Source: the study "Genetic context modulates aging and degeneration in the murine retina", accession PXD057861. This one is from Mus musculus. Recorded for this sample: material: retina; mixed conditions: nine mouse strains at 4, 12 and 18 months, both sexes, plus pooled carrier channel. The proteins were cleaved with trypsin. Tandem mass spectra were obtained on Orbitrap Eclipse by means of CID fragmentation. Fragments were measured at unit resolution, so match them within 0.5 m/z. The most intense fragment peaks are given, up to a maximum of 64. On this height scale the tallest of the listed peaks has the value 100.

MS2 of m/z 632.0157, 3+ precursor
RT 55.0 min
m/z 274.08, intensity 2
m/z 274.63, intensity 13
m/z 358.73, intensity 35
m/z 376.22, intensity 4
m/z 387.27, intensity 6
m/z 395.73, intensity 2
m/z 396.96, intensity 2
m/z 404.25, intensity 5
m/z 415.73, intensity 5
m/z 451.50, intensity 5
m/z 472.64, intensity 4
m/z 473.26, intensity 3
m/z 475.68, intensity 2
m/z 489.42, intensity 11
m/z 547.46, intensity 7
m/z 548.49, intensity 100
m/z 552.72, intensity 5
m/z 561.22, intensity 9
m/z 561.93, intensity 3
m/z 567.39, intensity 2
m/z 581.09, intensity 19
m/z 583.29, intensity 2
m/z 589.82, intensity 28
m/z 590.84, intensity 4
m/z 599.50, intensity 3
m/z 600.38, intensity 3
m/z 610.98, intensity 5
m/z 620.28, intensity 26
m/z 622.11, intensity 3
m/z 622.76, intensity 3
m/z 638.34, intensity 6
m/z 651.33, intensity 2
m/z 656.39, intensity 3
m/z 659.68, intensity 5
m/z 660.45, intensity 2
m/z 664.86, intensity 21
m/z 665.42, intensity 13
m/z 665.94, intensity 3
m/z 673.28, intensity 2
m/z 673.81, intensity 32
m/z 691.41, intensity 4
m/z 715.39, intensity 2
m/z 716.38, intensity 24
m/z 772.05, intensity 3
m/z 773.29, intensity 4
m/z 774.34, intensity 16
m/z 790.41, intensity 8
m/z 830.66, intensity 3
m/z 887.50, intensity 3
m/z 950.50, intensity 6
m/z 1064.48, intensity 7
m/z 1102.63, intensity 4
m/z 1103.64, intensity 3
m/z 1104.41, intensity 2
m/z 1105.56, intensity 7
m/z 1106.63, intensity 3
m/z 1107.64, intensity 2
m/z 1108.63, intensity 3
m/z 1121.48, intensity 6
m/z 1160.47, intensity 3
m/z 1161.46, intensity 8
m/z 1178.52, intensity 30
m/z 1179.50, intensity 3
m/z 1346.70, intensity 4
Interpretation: [TMTpro]-VGTEVC[Carbamidomethyl]NGGPAPK[TMTpro] (high, 99%)
Formula: C69[13C]14H138N18[15N]4O25S | Error: -1.2 ppm | Explained intensity: 64% | Species: Mus musculus | Observed mass: 1893.025 Da | Residues whose order the peaks leave open: G2-E4, P12-K13
What each peak is:
548.49 → y2
358.73 → y4++
673.81 → b11++
1178.52 → b9
589.82 → b9++
716.38 → y4
664.86 → b11-H2O++
274.63 → y2++
561.22 → b8++
790.41 → b5
1161.46 → b9-NH3
1064.48 → b7
950.50 → b6
638.34 → b10++
1121.48 → b8
404.25 → b1
415.73 → y6++
691.41 → b4
376.22 → a1
472.64 → y7++
1346.70 → b11
1179.50 → b9 isotope
475.68 → b6++